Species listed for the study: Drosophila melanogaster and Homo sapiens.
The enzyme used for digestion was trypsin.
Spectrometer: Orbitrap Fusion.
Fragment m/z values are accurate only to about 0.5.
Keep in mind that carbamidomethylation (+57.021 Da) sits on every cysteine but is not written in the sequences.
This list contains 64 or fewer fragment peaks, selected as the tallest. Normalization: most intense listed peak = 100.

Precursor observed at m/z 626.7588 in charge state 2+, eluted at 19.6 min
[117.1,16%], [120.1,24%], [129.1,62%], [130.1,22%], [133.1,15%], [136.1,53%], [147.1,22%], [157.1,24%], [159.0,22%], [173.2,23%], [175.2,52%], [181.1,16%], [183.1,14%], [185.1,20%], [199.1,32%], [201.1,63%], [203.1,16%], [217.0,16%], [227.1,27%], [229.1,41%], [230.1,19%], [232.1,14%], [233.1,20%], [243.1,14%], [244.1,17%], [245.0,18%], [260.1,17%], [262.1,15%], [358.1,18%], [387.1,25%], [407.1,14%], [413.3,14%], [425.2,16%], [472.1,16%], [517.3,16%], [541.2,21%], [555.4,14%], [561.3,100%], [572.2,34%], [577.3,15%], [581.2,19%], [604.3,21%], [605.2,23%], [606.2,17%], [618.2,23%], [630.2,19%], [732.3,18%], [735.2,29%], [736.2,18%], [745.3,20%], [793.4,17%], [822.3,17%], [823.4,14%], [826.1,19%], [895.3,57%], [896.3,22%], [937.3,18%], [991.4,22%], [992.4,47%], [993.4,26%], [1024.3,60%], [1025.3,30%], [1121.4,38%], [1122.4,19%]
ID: MPECYFYSR 99%
Elemental formula: C56H77N13O16S2
Precursor error: -1.8 ppm
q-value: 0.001
Source protein: Cleavage and polyadenylation specificity factor subunit 4 (Clp, Q9VPT8)
Taxon: Drosophila melanogaster
Neutral mass: 1251.503 Da
Stretches of unproven order: none
What each peak is: 175.2 y1, 262.1 y2, 425.2 y3, 572.2 y4, 735.2 y5, 895.3 y6, 1024.3 y7, 1121.4 y8, 561.3 y8++, 229.1 b2, 358.1 b3, 991.4 b7, 157.1 y1-H2O, 245.0 y2-NH3, 201.1 a2, 120.1 F immonium, 136.1 Y immonium, 896.3 y6 13C, 1025.3 y7 13C, 1122.4 y8 13C